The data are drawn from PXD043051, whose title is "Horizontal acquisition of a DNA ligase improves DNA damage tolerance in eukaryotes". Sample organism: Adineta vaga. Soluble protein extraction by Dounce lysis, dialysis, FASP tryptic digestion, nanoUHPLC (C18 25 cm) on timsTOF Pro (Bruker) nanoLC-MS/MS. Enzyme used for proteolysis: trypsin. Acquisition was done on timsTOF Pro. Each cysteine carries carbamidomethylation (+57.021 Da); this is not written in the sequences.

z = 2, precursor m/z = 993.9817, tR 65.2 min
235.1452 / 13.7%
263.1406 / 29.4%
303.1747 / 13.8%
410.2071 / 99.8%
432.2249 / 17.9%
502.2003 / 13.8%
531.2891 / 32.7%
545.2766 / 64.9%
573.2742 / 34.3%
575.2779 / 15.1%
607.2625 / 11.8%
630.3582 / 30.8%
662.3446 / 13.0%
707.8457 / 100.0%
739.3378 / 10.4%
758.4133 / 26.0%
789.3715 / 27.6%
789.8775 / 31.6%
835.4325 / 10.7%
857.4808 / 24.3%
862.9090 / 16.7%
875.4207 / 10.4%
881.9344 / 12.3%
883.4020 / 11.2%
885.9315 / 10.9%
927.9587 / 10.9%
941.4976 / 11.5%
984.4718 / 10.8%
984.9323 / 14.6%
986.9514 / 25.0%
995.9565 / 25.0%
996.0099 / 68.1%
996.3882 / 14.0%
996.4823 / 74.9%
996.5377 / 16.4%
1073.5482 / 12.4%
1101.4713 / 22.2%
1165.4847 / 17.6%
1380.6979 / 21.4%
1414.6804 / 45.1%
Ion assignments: 303.17 is y2+ | 432.22 is y3+ | 531.29 is y4+ | 630.36 is y5+ | 758.41 is y6+ | 857.48 is y7+ | 1073.55 is y9+ | 1414.68 is y12+ | 707.85 is y12++ | 789.37 is y13++ | 862.91 is y14++ | 263.14 is b2+ | 410.21 is b3+ | 573.27 is b4+ | 941.50 is y8-NH3+ | 235.15 is a2+ | 545.28 is a4+ | 789.88 is y13++ 13C
Leading candidate: VYFYPEDDTVQVVEQR
Confidence in the match: 99%
Chemical formula: C90H131N21O30
Monoisotopic mass: 1985.9371 Da
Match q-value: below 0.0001
Residues the ladder does not order: V1-Y2, P5-D7, D8-T9, Q15-R16